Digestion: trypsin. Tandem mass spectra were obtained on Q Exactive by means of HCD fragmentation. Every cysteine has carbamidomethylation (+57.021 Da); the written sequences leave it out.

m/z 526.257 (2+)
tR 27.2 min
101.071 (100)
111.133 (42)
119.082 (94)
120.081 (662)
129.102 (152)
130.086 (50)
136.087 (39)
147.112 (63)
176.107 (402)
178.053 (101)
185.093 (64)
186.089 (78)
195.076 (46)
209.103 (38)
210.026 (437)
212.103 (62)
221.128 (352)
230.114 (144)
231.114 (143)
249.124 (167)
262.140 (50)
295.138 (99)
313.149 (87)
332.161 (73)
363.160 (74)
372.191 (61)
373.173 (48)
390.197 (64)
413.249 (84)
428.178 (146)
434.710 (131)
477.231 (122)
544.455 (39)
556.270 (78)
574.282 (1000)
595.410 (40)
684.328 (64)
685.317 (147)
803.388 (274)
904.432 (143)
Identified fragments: 574.282 y5; 120.081 Imm-F; 221.128 a2; 803.388 y7; 249.124 b2; 129.102 y1-H2O; 685.317 y6-NH3; 428.178 int. PSQD; 230.114 y4-H2O^2+; 231.114 b2-H2O; 904.432 y8; 477.231 y4; 101.071 Imm-Q; 295.138 int. QPS-H2O; 313.149 int. QPS; 556.270 y5-H2O; 332.161 b3-H2O; 390.197 y3; 185.093 int. PS; 684.328 y6-H2O; 147.112 y1; 372.191 y3-H2O; 130.086 y1-NH3; 262.140 y2; 373.173 y3-NH3
Top candidate: FTTQPSQDK
Conf.: 99%
Calculated monoisotopic mass: 1050.4982 Da
Backbone bonds with an ion: 7 of 8
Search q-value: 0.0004
Neutral mass: 1050.499 Da
Order not shown by the fragments: T3-Q4